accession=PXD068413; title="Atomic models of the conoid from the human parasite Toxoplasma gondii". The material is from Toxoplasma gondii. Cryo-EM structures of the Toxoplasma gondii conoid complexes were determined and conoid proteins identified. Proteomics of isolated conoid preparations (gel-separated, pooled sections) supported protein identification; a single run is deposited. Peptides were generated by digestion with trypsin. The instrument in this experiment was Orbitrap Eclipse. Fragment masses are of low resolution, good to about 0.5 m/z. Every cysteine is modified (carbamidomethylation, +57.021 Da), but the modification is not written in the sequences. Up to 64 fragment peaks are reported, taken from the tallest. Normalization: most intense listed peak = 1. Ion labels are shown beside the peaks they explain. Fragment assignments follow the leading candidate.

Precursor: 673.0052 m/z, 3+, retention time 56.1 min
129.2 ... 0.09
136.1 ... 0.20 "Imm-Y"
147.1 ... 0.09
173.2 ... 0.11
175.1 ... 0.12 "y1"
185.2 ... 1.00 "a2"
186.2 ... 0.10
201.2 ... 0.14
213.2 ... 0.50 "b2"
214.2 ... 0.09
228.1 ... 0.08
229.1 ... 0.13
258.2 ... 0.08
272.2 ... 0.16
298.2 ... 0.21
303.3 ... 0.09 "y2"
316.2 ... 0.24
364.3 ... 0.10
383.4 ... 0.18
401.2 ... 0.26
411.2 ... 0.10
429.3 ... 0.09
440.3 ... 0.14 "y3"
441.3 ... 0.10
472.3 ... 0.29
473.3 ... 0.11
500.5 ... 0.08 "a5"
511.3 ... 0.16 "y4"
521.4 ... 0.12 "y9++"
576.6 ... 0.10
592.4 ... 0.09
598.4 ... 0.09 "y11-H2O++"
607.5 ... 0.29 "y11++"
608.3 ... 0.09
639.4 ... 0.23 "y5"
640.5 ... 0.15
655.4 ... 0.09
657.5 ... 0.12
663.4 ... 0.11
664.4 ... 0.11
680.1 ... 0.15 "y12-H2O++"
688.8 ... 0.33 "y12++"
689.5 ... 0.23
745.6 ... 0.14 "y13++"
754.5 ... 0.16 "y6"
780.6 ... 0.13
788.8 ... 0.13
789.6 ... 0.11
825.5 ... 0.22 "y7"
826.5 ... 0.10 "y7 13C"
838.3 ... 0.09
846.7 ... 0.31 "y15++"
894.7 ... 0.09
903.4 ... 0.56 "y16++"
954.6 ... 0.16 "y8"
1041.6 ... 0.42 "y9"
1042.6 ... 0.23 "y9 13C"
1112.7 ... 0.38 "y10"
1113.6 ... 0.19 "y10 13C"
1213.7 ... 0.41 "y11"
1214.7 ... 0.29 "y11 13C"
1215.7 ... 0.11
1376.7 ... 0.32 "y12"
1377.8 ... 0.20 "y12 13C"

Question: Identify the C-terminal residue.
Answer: Arginine (R).

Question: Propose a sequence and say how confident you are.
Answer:
* VILDSIYTASEADQAHQR, probability 99%

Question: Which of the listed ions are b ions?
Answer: b2.

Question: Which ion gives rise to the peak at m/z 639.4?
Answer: m/z 639.4 is identified as y5, representing the last 5 residues (QAHQR), charge 1+.

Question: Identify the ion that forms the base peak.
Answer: Identity of m/z 185.2: a2 - the first 2 residues (VI), charge 1+, minus CO.

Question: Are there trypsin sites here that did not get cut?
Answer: The peptide contains none.